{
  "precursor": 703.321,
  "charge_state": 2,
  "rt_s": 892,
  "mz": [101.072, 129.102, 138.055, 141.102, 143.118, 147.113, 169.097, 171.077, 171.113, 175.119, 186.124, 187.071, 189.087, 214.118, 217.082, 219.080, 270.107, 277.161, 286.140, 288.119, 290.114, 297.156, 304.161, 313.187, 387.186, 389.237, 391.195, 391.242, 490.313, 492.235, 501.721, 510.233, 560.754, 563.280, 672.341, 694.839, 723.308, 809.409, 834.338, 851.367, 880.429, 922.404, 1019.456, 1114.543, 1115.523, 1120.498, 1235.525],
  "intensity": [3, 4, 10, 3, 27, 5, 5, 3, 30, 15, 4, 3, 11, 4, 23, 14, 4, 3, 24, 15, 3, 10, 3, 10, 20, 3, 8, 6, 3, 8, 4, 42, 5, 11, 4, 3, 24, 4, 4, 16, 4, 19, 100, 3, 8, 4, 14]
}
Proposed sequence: VADTPAQC(+57.02)ATSER
Estimated probability: 99%
Modifications: carbamidomethylation on C8
Chemical formula: C55H92N18O23S
Calculated mass: 1404.6303 Da
Share of listed intensity explained: 83%
Cleavages seen: 11 of 12
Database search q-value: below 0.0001
From protein: Lipoprotein (MXAN_2270, Q1DA32)
Identified fragments: 175.119 is y1, 304.161 is y2, 391.195 is y3, 492.235 is y4, 563.280 is y5, 723.308 is y6, 851.367 is y7, 922.404 is y8, 1019.456 is y9, 510.233 is y9++, 1120.498 is y10, 560.754 is y10++, 1235.525 is y11, 171.113 is b2, 286.140 is b3, 387.186 is b4, 834.338 is y7-NH3, 501.721 is y9-NH3++, 143.118 is a2, 141.102 is PA-CO internal, 169.097 is PA internal, 171.077 is TS-H2O internal, 187.071 is AD internal, 189.087 is TS internal, 217.082 is DT internal, 270.107 is ADT-H2O internal, 288.119 is ADT internal, 297.156 is PAQ internal, 101.072 is immonium Q

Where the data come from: The analysed material came from Myxococcus xanthus DK 1622. Conditions of this sample: strain: DK1622 derivative. Peptides were generated by digestion with trypsin. Instrument = Q Exactive.